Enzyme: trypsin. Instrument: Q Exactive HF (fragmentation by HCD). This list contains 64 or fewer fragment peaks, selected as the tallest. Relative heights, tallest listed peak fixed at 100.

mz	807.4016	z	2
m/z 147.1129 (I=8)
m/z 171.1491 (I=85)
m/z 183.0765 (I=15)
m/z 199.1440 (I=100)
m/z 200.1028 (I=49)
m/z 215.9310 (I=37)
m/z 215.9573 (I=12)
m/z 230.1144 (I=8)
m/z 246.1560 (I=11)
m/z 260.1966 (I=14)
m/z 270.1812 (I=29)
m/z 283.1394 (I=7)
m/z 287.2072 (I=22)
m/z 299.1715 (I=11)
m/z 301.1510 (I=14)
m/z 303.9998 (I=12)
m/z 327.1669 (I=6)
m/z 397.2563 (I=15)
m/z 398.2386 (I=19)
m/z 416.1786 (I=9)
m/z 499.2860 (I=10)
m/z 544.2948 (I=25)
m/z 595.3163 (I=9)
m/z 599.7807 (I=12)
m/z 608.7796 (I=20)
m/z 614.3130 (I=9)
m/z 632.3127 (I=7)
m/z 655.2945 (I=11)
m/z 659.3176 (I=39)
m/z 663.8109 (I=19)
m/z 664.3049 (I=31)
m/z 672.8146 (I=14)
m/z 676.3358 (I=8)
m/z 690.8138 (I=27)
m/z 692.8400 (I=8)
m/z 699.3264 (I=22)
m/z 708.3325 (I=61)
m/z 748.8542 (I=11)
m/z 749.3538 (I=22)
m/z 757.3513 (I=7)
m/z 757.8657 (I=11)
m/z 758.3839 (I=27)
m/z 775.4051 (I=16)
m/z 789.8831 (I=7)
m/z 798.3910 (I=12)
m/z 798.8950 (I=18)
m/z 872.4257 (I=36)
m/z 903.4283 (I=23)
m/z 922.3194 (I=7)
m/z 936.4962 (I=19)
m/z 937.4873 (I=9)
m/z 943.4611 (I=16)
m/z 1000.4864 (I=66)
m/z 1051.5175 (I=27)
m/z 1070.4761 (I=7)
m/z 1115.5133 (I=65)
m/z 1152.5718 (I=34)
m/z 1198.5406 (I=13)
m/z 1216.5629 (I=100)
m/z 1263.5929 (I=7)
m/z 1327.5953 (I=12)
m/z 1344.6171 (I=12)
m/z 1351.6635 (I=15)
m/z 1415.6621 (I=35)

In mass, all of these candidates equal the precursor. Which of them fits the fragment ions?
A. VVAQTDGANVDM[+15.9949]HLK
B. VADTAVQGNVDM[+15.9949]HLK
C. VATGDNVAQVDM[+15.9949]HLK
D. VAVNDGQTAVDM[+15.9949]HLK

A.

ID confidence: 0.99
Peak identities: 147.11 y(1) | 171.15 a(2) | 199.14 b(2) | 200.10 internal AQ | 230.11 internal QT | 260.20 y(2) | 270.18 b(3) | 283.14 internal AQT-H2O | 299.17 internal VAQ | 301.15 internal AQT | 397.26 y(3) | 398.24 b(4) | 416.18 internal AQTD | 499.29 b(5) | 544.29 y(4) | 595.32 y(5)-CH4SO | 599.78 y(11)-H2O++ | 608.78 y(11)++ | 614.31 b(6) | 659.32 y(5) | 663.81 y(12)-H2O++ | 664.30 y(12)-NH3++ | 672.81 y(12)++ | 676.34 y(13)-CH4SO++ | 699.33 y(13)-H2O++ | 708.33 y(13)++ | 748.85 y(14)-H2O++ | 749.35 y(14)-NH3++ | 757.87 y(14)++ | 758.38 y(6) | 775.41 p-CH4SO++ | 798.39 p-H2O++ | 798.90 p-NH3++ | 872.43 y(7) | 943.46 y(8) | 1000.49 y(9) | 1051.52 y(10)-CH4SO | 1115.51 y(10) | 1198.54 y(11)-H2O | 1216.56 y(11) | 1327.60 y(12)-NH3 | 1344.62 y(12) | 1351.66 y(13)-CH4SO | 1415.66 y(13)